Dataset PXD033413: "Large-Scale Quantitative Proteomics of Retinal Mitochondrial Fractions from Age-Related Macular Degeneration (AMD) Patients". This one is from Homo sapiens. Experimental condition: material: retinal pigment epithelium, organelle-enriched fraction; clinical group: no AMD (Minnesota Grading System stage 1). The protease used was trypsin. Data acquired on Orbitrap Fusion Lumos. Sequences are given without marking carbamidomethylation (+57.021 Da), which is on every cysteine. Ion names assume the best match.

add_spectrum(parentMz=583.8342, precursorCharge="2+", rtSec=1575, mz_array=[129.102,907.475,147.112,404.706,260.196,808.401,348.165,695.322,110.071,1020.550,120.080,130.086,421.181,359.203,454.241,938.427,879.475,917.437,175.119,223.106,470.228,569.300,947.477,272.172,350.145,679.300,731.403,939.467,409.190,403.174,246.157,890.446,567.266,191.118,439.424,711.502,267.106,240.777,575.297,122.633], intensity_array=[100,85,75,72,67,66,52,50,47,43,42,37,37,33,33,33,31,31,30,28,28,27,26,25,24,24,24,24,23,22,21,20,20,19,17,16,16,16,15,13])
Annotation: y1 at 147.11 | y2 at 260.20 | b3 at 409.19 | b5 at 567.27 | b6 at 695.32 | b6 2+ at 348.17 | b7 at 808.40 | b7 2+ at 404.71 | b8 at 907.48 | b8 2+ at 454.24 | b9 at 1020.55 | y1-H2O at 129.10 | y1-NH3 at 130.09 | b8-NH3 at 890.45 | a8 at 879.48 | imm. H at 110.07
Likeliest peptide: RHDSAQLVLK
Assignment confidence: 99%
Other contenders: n/a
PTMs: none
Molecular formula: C50H87N17O15
Calculated monoisotopic mass: 1165.6568 Da
Mass error: -2.5 ppm
Explained intensity: 58%
Protein's organism: Homo sapiens